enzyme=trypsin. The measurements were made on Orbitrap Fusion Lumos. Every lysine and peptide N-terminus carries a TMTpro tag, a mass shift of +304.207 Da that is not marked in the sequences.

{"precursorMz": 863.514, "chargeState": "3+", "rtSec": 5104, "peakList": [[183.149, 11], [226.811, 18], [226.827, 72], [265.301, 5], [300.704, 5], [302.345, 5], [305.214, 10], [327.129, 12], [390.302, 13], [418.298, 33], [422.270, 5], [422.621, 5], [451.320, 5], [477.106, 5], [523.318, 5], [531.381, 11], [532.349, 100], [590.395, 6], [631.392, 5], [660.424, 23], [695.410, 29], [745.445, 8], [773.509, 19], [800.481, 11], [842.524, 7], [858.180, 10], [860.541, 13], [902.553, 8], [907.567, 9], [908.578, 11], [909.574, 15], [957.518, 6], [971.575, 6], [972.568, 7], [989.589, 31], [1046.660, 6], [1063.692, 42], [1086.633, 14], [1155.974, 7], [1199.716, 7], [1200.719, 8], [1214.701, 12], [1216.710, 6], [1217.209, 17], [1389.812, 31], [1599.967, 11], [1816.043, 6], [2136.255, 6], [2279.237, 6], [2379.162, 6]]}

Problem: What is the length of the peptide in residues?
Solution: 17 residues long.

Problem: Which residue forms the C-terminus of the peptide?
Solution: Lysine, symbol K.

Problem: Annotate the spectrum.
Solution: 451.320 y1 +K; 1063.692 y6; 532.349 y6(2+); 1389.812 y9 +PND; 695.410 y9(2+); 1599.967 y11 +PI; 800.481 y11(2+); 1816.043 y13 +SE; 418.298 b1 +I; 531.381 b2 +I; 660.424 b3 +E; 773.509 b4 +L; 860.541 b5 +S; 989.589 b6 +E; 1086.633 b7 +P; 1199.716 b8 +I; 590.395 y2-17; 1046.660 y6-17; 842.524 b5-18; 971.575 b6-18; 390.302 a1; 327.129 internal PND; 305.214 tag ion; 1200.719 b8 13C

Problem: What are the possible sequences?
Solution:
- IIELSEPIPNDPIVFRK (prob. 99%)

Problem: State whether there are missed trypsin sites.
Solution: It contains 1, located after R16.

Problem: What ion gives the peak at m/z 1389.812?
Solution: Assignment for m/z 1389.812: y9, i.e. the last 9 residues (PNDPIVFRK), charge 1+.